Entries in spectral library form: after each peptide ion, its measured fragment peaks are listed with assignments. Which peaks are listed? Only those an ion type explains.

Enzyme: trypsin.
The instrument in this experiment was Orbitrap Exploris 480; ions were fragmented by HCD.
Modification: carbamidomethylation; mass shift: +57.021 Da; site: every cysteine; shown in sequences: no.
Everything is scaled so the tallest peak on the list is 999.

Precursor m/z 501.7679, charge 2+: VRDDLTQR
(101.071, 144) = Imm-Q
(112.087, 189) = Imm-R-NH3
(158.093, 176) = y_1-NH3
(175.119, 999) = y_1
(239.150, 442) = b_2-NH3
(256.177, 172) = b_2
(286.151, 128) = y_2-NH3
(303.177, 113) = y_2
(371.203, 212) = b_3
(404.226, 153) = y_3
(443.722, 151) = y_7-NH3++
(452.238, 148) = y_7++
(486.231, 847) = b_4
(492.762, 348) = p-H2O++
(493.257, 632) = p-NH3++
(517.309, 896) = y_4
(599.311, 251) = b_5
(632.337, 356) = y_5
(682.354, 204) = b_6-H2O
(700.361, 340) = b_6
(729.351, 99) = y_6-H2O
(747.364, 885) = y_6
(800.430, 169) = a_7
(828.420, 480) = b_7
(886.437, 283) = y_7-NH3
Certainty: confident